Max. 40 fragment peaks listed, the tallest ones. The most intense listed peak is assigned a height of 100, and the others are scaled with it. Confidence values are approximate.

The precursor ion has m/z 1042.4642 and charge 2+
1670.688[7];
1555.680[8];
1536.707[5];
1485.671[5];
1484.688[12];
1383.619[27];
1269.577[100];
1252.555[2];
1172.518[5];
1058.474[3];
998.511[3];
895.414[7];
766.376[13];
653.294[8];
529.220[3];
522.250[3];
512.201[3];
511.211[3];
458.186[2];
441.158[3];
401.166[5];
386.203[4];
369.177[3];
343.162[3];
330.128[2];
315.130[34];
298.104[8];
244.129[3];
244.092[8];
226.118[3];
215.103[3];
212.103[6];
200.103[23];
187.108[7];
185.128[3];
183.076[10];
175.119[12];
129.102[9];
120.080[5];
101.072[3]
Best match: AQDVDATNPNYEIMCMIR
How sure: 99%
Modified residues: none
Elemental formula: C86H138N24O30S3
Mass error: -1.6 ppm
Intensity explained: 86%
Precursor neutral mass: 2082.914 Da
Explained peaks:
1670.688[7] <n/a>;
1555.680[8] <y13>;
1536.707[5] <n/a>;
1485.671[5] <n/a>;
1484.688[12] <y12>;
1383.619[27] <y11>;
1269.577[100] <y10>;
1252.555[2] <y10-NH3>;
1172.518[5] <y9>;
1058.474[3] <y8>;
998.511[3] <n/a>;
895.414[7] <y7>;
766.376[13] <y6>;
653.294[8] <y5>;
529.220[3] <b5>;
522.250[3] <y4>;
512.201[3] <b5-NH3>;
511.211[3] <b5-H2O>;
458.186[2] <int QDVD>;
441.158[3] <n/a>;
401.166[5] <int DVDA>;
386.203[4] <n/a>;
369.177[3] <n/a>;
343.162[3] <int QDV>;
330.128[2] <int DVD>;
315.130[34] <b3>;
298.104[8] <b3-NH3>;
244.129[3] <n/a>;
244.092[8] <int QD>;
226.118[3] <n/a>;
215.103[3] <int DV>;
212.103[6] <int NP>;
200.103[23] <b2>;
187.108[7] <int DV-CO>;
185.128[3] <n/a>;
183.076[10] <b2-NH3>;
175.119[12] <y1>;
129.102[9] <n/a>;
120.080[5] <n/a>;
101.072[3] <imm Q>

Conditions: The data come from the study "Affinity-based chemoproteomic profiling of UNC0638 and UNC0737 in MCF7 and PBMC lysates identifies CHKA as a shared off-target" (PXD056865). Organism: Homo sapiens. Sample details: strain: MCF7; material: whole cell lysate; extract: affinity pull-down on immobilised UNC0965 (biotinylated UNC0638). Protease used: trypsin. Acquisition was done on Q Exactive. These are deconvoluted peaks, so an ion of higher charge, the precursor included, can appear at its 1+ m/z.